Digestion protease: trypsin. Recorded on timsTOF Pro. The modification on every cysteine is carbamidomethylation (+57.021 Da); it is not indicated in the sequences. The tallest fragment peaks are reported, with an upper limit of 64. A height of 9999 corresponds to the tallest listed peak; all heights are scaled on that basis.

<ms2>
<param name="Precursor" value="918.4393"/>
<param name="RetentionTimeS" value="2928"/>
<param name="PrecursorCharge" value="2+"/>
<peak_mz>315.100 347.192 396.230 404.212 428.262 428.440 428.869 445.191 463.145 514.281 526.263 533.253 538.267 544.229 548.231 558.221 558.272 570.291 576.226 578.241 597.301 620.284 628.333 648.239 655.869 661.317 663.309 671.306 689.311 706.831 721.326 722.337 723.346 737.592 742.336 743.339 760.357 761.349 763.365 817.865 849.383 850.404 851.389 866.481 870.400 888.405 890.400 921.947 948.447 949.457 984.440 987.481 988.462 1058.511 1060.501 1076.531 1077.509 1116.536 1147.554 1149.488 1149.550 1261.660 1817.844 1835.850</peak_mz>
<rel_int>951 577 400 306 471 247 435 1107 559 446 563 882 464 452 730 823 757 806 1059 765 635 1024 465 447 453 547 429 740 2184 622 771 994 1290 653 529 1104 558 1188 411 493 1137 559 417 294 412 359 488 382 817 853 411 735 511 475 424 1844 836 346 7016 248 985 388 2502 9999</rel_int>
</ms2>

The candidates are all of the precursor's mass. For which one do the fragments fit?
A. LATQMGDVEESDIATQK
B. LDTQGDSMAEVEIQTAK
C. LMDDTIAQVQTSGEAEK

Answer: C (LMDDTIAQVQTSGEAEK).

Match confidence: high
Identified fragments: 347.192 y3; 533.253 y5; 620.284 y6; 721.326 y7; 849.383 y8; 948.447 y9; 1076.531 y10; 1147.554 y11; 576.226 b5; 689.311 b6; 760.357 b7; 888.405 b8; 987.481 b9; 1058.511 y10-H2O; 558.221 b5-H2O; 671.306 b6-H2O; 742.336 b7-H2O; 870.400 b8-H2O; 548.231 a5; 661.317 a6; 1835.850 precursor; 445.191 internal-DDTI; 463.145 internal-MDDT; 949.457 y9 13C